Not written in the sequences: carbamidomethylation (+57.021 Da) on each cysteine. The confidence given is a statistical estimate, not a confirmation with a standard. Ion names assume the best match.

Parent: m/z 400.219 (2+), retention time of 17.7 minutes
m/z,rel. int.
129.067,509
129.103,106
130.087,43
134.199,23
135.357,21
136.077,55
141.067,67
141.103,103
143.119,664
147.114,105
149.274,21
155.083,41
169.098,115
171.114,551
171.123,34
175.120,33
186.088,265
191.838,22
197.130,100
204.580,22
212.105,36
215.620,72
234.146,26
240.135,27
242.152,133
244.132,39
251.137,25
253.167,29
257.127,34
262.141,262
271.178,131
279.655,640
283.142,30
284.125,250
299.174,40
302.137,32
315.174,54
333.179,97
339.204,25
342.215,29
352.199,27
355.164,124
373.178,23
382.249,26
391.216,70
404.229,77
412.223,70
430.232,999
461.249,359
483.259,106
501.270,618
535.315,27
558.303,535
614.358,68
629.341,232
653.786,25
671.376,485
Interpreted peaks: y(1) (147.114) | y(2) (262.141) | y(3) (333.179) | y(4) (430.232) | y(4)++ (215.620) | y(5) (501.270) | y(5)++ (251.137) | y(6) (614.358) | y(7) (671.376) | b(2) (129.067) | b(3) (186.088) | b(4) (299.174) | y(1)-H2O (129.103) | y(1)-NH3 (130.087) | y(2)-H2O (244.132) | y(4)-H2O (412.223) | y(5)-H2O (483.259) | b(5)-H2O (352.199) | a(4) (271.178) | parent-H2O++ (391.216) | internal AP-CO (141.103) | internal GL-CO (143.119) | internal AP (169.098) | internal GL (171.114) | internal APA (240.135) | internal AGL (242.152) | internal PAD (284.125) | internal GLAP (339.204) | internal APAD (355.164)
Matches:
1) GAGLAPADK [high, 99%]
Theoretical neutral mass: 798.4236 Da
From protein: Enhancer of mRNA-decapping protein 4 isoform X1 (LOC113501101, A0A7E5WB31)
Location: 917-925

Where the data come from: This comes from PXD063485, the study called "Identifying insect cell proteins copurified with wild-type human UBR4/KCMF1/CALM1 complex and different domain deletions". Derived from Trichoplusia ni. Recorded for this sample: strain: High Five cells; material: purified recombinant human UBR4/KCMF1/CALM1 complex with copurified insect proteins; extract: HisTrap affinity and size-exclusion purification. Cleavage enzyme: trypsin. Spectra were acquired by HCD fragmentation; the instrument was Orbitrap Exploris 480.